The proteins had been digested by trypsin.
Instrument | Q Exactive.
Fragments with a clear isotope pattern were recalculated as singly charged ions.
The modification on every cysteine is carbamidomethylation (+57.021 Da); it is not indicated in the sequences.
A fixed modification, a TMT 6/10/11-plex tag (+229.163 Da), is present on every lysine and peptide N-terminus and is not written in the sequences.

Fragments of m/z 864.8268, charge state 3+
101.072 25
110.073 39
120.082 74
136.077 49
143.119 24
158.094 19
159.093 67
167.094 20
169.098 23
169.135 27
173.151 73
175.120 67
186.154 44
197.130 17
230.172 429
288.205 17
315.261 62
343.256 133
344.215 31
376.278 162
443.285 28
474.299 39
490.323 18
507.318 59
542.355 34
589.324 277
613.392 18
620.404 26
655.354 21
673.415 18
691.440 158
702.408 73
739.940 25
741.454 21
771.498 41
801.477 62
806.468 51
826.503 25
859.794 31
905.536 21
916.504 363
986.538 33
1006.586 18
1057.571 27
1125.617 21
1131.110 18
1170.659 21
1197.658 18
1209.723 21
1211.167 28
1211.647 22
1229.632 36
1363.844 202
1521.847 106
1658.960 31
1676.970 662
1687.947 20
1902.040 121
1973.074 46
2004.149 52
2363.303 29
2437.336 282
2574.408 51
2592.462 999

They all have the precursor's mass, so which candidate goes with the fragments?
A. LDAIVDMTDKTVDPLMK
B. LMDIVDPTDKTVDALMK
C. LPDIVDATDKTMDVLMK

It is B, LMDIVDPTDKTVDALMK. Matched fragment ions of the b and y series: 6 for A, 22 for B and 6 for C.

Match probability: 99%
Peak identities: y1+ 376.278; y2+ 507.318; y3+ 620.404; y4+ 691.440; y5+ 806.468; y6+ 905.536; y7+ 1006.586; y8+ 1363.844; y9++ 739.940; y11+ 1676.970; y14+ 2004.149; y16++ 1125.617; b1+ 343.256; b2+ 474.299; b3+ 589.324; b4+ 702.408; b5+ 801.477; b6+ 916.504; b9+ 1229.632; b11+ 1687.947; b13+ 1902.040; b14+ 1973.074; y8-H2O++ 673.415; y11-H2O+ 1658.960; a1+ 315.261; p+ 2592.462; tag ion 230.172